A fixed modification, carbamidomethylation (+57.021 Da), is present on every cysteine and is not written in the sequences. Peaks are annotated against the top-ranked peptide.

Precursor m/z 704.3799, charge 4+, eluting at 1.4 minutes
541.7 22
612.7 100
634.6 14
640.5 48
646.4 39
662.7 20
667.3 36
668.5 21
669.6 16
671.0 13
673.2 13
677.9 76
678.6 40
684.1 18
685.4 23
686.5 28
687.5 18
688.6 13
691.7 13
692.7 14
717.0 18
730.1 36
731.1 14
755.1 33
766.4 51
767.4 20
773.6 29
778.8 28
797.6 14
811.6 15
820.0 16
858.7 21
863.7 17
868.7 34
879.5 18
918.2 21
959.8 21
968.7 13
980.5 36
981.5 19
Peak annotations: 667.3 is y6; 766.4 is y7; 879.5 is y8; 980.5 is y9; 640.5 is b6; 662.7 is b12++; 755.1 is b14++; 811.6 is b15++; 868.7 is b16++; 918.2 is b17++; 612.7 is b17+++; 968.7 is b18++; 646.4 is b18+++; 767.4 is y7 isotope; 981.5 is y9 isotope
Top hit: RVAEALRDDLLAANLNVTLVNAGDYK
Estimated confidence: 0.90
Other contenders: none
Modified residues: none; Elemental formula: C122H204N36O40; Calculated monoisotopic mass: 2813.5036 Da; Share of listed intensity explained: 48%; Backbone bonds with an ion: 9 of 25; Observed mass: 2813.490 Da

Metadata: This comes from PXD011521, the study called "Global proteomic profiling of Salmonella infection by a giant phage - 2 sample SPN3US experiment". Digest: trypsin. What were the spectra measured on? LTQ Orbitrap Velos. Fragments were measured at unit resolution, so match them within 0.5 m/z.